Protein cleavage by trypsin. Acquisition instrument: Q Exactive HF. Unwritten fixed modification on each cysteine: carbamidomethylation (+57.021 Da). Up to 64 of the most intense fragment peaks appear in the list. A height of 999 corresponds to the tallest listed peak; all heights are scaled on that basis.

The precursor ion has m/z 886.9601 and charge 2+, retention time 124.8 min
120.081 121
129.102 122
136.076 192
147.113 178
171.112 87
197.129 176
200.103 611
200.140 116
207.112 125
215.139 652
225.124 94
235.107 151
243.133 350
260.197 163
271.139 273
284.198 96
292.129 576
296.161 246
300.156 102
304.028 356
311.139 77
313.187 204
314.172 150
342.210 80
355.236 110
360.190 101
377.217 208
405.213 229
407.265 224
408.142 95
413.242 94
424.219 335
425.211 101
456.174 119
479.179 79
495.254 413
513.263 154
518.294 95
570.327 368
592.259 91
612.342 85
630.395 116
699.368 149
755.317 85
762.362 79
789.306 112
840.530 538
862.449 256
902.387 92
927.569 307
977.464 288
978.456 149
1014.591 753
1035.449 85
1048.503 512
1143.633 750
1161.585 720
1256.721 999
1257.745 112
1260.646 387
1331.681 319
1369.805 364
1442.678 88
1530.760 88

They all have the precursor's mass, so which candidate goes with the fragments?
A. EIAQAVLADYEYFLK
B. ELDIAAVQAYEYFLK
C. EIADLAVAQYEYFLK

A
Matching the b and y ions to the spectrum gives 16 for A, 8 for B and 9 for C.

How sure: 0.99
Identified fragments: 120.081 is immonium F, 129.102 is y1-H2O+, 136.076 is immonium Y, 147.113 is y1+, 171.112 is int. AV, 200.103 is int. AQ, 215.139 is a2+, 225.124 is b2-H2O+, 243.133 is b2+, 260.197 is y2+, 271.139 is int. AQA, 284.198 is int. AVL, 296.161 is b3-H2O+, 300.156 is int. LAD, 311.139 is int. YF, 313.187 is int. IAQ, 314.172 is b3+, 355.236 is int. AVLA, 407.265 is y3+, 408.142 is int. DYE, 424.219 is b4-H2O+, 425.211 is b4-NH3+, 456.174 is int. YEY, 479.179 is int. ADYE, 495.254 is b5-H2O+, 513.263 is b5+, 570.327 is y4+, 612.342 is b6+, 699.368 is y5+, 862.449 is y6+, 977.464 is y7+, 1048.503 is y8+, 1161.585 is y9+, 1260.646 is y10+, 1331.681 is y11+, 1530.760 is y13+
Probably mixed in: AYGLILESSPLAGLLTR [z=2] - 235.107 is b2+, 292.129 is b3+, 405.213 is b4+, 518.294 is b5+, 630.395 is y6+, 840.530 is y8+, 1014.591 is y10+, 1143.633 is y11+, 1256.721 is y12+, 1369.805 is y13+